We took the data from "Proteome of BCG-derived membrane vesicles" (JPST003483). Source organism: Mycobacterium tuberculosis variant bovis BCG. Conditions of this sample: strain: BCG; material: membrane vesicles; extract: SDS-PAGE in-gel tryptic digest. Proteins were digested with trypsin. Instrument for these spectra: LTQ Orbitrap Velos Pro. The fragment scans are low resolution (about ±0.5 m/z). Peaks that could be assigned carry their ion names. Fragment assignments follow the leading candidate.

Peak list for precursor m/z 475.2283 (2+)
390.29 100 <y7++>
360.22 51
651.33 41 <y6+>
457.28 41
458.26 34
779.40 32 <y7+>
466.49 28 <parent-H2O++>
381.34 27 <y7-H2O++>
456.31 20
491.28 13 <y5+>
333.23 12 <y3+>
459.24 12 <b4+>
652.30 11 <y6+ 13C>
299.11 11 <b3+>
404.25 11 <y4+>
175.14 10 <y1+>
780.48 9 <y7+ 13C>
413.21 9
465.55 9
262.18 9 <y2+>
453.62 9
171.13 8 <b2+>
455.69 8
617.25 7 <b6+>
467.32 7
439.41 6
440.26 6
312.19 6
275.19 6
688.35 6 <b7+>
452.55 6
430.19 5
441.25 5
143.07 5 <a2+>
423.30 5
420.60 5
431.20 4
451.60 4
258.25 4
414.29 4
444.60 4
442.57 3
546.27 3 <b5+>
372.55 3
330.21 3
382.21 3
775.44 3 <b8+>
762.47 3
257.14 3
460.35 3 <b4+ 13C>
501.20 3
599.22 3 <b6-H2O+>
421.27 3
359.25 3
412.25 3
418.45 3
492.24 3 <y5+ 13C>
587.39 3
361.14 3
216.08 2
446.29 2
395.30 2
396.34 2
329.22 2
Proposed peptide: AVQC[+57.0215]SAASR - almost certain
Mods: carbamidomethylation on C4
Bonds covered: 7 of 8
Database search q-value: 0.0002
Protein: Putative envelope-preserving system protein Rv2743c (Rv2743c, I6YA50)
Protein positions: 187-195
Species: Mycobacterium tuberculosis
Observed mass: 948.442 Da
Order not shown by the fragments: A1-V2